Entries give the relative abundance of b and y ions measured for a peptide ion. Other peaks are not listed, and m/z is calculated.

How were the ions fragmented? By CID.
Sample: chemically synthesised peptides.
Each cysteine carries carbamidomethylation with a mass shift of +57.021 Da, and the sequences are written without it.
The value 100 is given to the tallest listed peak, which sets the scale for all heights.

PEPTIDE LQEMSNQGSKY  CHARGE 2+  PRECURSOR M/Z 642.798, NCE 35
242.150 30% (b2)
310.176 9% (y2)
371.193 21% (b3)
397.208 5% (y3)
454.230 16% (y4)
502.233 12% (b4)
522.227 1% (y9^2+)
552.261 5% (b10^2+)
582.288 6% (y5)
586.256 11% (y10^2+)
589.265 6% (b5)
696.331 13% (y6)
703.308 4% (b6)
783.363 34% (y7)
831.367 9% (b7)
888.388 4% (b8)
914.404 35% (y8)
975.420 13% (b9)
1043.446 100% (y9)
1103.515 3% (b10)

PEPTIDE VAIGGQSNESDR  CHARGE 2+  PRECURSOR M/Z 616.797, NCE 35
284.197 3% (b3)
290.146 1% (y2)
341.218 3% (b4)
377.178 6% (y3)
398.240 1% (b5)
446.691 2% (y8^2+)
475.202 3% (y9^2+)
506.221 4% (y4)
526.298 4% (b6)
531.744 100% (y10^2+)
567.263 8% (y11^2+)
620.263 2% (y5)
707.295 22% (y6)
727.373 1% (b8)
835.354 7% (y7)
856.416 3% (b9)
892.375 18% (y8)
949.397 51% (y9)
1058.475 3% (b11)
1062.481 8% (y10)

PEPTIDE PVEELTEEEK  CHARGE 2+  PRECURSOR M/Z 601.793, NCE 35
197.128 10% (b2)
276.155 5% (y2)
326.171 9% (b3)
405.198 4% (y3)
455.214 13% (b4)
534.241 7% (y4)
568.298 11% (b5)
635.288 26% (y5)
669.345 4% (b6)
748.372 20% (y6)
798.388 4% (b7)
877.415 28% (y7)
927.431 8% (b8)
1006.458 100% (y8)
1056.473 5% (b9)
1105.526 14% (y9)

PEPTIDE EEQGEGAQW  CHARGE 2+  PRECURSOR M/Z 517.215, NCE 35
205.097 56% (y1)
259.092 2% (b2)
333.156 25% (y2)
387.151 10% (b3)
404.193 8% (y3)
444.173 29% (b4)
461.214 93% (y4)
573.215 87% (b5)
590.257 6% (y5)
630.237 8% (b6)
647.278 19% (y6)
701.274 27% (b7)
775.337 3% (y7)
829.332 100% (b8)
904.380 12% (y8)

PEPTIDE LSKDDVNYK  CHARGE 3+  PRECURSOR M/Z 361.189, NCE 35
201.123 2% (b2)
280.140 3% (b5^2+)
310.176 3% (y2)
329.674 4% (b6^2+)
424.219 13% (y3)
441.222 12% (y7^2+)
484.738 100% (y8^2+)
523.287 2% (y4)
559.272 3% (b5)
753.341 2% (y6)

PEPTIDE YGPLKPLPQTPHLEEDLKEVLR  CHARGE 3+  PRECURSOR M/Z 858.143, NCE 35
318.145 3% (b3)
387.271 3% (y3)
431.229 6% (b4)
516.314 3% (y4)
559.324 5% (b5)
565.806 1% (y9^2+)
622.348 3% (y10^2+)
644.409 2% (y5)
656.377 3% (b6)
665.369 5% (b12^2+)
690.878 5% (y11^2+)
721.911 3% (b13^2+)
739.404 15% (y12^2+)
757.493 9% (y6)
769.461 9% (b7)
786.433 7% (b14^2+)
789.928 3% (y13^2+)
872.520 4% (y7)
902.484 41% (y15^2+)
908.467 4% (b16^2+)
959.026 2% (y16^2+)
965.009 2% (b17^2+)
994.572 2% (b9)
1001.563 6% (y8)
1007.552 100% (y17^2+)
1029.057 3% (b18^2+)
1071.599 13% (y18^2+)
1093.578 3% (b19^2+)
1095.620 7% (b10)
1128.141 3% (y19^2+)
1130.605 10% (y9)
1143.112 2% (b20^2+)
1199.654 4% (b21^2+)
1243.689 6% (y10)
1329.731 1% (b12)
1380.748 1% (y11)
1477.801 7% (y12)